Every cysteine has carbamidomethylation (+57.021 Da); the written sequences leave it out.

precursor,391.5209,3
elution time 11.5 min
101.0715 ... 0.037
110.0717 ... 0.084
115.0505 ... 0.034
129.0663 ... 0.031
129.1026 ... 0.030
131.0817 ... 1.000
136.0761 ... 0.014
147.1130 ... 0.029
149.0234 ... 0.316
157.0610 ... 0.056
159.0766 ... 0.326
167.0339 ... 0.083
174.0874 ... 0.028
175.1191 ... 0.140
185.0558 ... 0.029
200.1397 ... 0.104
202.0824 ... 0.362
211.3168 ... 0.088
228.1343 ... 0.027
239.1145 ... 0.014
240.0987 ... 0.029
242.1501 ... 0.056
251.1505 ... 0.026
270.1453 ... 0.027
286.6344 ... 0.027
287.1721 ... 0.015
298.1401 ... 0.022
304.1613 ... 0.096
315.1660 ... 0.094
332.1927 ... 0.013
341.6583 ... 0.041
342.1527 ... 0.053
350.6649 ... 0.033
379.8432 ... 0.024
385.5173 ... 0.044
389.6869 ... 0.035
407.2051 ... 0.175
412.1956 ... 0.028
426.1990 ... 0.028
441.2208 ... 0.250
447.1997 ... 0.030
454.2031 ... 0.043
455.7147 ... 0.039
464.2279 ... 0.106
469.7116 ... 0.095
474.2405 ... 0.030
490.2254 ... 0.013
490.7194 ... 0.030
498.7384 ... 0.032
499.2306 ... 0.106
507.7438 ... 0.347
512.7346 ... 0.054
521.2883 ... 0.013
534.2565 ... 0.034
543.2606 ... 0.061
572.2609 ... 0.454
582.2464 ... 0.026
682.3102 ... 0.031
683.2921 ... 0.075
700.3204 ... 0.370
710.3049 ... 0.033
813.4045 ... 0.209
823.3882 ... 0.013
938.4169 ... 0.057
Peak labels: 175.1191 y1; 304.1613 y2; 441.2208 y3; 572.2609 y4; 286.6344 y4^2+; 700.3204 y5; 350.6649 y5^2+; 813.4045 y6; 407.2051 y6^2+; 464.2279 y7^2+; 507.7438 y8^2+; 543.2606 y9^2+; 159.0766 b2; 682.3102 y5-18; 683.2921 y5-17; 341.6583 y5-18^2+; 342.1527 y5-17^2+; 455.7147 y7-17^2+; 498.7384 y8-18^2+; 499.2306 y8-17^2+; 534.2565 y9-18^2+; 426.1990 b8-18^2+; 490.7194 b9-18^2+; 131.0817 a2; 385.5173 precursor-18^3+; 174.0874 int(SN-28); 200.1397 int(NL-28); 202.0824 int(SN); 228.1343 int(NL); 242.1501 int(LQ); 315.1660 int(SNL); 101.0715 immonium Q; 110.0717 immonium H
Possible peptides:
- SASNLQMHER, 99%
PTMs: none
Formula: C46H77N17O17S
Theoretical neutral mass: 1171.5404 Da
Mass error: +0.4 ppm
Matched intensity: 78%
Backbone bonds with an ion: 9 of 9
Protein: Zinc finger protein 700 (ZNF700, Q9H0M5)
Residues: 631-640
Residues the ladder does not order: none

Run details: The origin of the sample is Homo sapiens. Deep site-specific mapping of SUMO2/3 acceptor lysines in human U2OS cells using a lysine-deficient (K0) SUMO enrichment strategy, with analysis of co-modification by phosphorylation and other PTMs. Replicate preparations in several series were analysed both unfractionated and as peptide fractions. Conditions of this sample: strain: U2OS; material: cells; method: Q Exactive HF; fraction: F2. The digestion used trypsin. Fragment ions were generated by HCD.